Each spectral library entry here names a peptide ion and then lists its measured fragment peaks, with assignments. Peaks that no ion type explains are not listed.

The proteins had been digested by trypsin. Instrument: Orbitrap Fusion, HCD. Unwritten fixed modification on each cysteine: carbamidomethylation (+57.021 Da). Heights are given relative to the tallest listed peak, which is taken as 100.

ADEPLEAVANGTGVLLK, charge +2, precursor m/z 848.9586
872.519;100 (y9)
1042.624;67 (y11)
411.223;63 (PLEA internal)
340.186;58 (EPL internal)
971.586;56 (y10)
1171.665;50 (y12)
801.481;34 (y8)
373.281;34 (y3)
147.112;30 (y1)
187.071;24 (b2)
687.439;21 (y7)
260.196;19 (y2)
1284.749;19 (y13)
159.076;18 (a2)
529.371;18 (y5)
1381.805;16 (y14)
240.134;15 (TGV-H2O internal)
691.403;15 (y14++)
726.332;14 (b7)
258.144;14 (TGV internal)
655.295;13 (b6)
510.291;13 (PLEAV internal)
316.113;12 (b3)
526.251;11 (b5)
Chance of being right: 0.99